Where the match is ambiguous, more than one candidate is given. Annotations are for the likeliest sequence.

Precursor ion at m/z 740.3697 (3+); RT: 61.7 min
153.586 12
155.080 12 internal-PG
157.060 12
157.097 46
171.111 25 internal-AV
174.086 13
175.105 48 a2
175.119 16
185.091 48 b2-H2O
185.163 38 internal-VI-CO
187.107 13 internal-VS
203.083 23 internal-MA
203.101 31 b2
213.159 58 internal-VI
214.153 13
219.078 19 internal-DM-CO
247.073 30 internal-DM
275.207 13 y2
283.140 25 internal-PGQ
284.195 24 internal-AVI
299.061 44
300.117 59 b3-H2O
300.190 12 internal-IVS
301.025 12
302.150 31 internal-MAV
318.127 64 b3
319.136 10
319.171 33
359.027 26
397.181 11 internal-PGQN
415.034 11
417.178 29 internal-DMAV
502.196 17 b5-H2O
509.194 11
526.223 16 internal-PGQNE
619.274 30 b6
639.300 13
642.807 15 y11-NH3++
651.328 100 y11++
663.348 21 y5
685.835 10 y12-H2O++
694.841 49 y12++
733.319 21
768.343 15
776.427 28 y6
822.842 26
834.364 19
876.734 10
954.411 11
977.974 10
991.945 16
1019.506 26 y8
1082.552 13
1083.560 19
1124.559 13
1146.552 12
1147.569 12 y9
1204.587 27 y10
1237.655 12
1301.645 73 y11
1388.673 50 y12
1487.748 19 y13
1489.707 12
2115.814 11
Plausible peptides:
* TTDMAVIVSPGQNEIEQMKK (99%)
Formula: C93H159N25O33S2
Theoretical neutral mass: 2218.0974 Da
Backbone bonds with an ion: 12 of 19
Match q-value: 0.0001
Source protein: Type I restriction enzyme endonuclease subunit (NITMOv2_1464, A0A0K2GA96)
Taxon: Nitrospira moscoviensis
Order taken from the database: M4-V6, N13-E14, E16-M18

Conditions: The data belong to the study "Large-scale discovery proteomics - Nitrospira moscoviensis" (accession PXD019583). The specimen is from Nitrospira moscoviensis. Digestion enzyme: trypsin. Instrument for these spectra: Q Exactive.